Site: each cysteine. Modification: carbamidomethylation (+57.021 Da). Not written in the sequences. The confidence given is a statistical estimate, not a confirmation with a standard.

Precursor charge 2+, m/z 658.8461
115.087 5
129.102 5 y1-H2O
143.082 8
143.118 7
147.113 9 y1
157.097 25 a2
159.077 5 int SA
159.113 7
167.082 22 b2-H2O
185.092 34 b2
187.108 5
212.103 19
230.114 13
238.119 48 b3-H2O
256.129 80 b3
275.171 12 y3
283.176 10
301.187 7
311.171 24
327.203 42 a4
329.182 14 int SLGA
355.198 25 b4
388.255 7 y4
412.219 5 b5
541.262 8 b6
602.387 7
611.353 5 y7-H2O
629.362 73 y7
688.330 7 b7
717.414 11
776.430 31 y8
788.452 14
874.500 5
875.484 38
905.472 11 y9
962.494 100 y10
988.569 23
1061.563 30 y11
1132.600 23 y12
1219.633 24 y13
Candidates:
  PSAVGEFPGSLGAK [near certain]
PTMs: none; Formula: C59H93N15O19; Calculated mass: 1315.6772 Da; Precursor error: +0.3 ppm; Explained intensity: 76%; Cleavages seen: 10 of 13; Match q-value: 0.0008; Protein: Phycobiliprotein ApcE (apcE, Q55544); Position in protein: 498-511; Residues the ladder does not order: P8-S10, G12-A13

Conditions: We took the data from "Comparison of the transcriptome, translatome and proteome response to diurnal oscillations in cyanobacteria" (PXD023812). Species: Synechocystis sp. PCC 6803 substr. GT-I. Recorded for this sample: strain: PCC 6803 substrain GT-I; material: cells; medium: BG-11; setting: turbidostat photobioreactor, artificial day-night light regime, 7% CO2. The proteins had been digested by trypsin. Spectra from Q Exactive HF, fragmentation method HCD.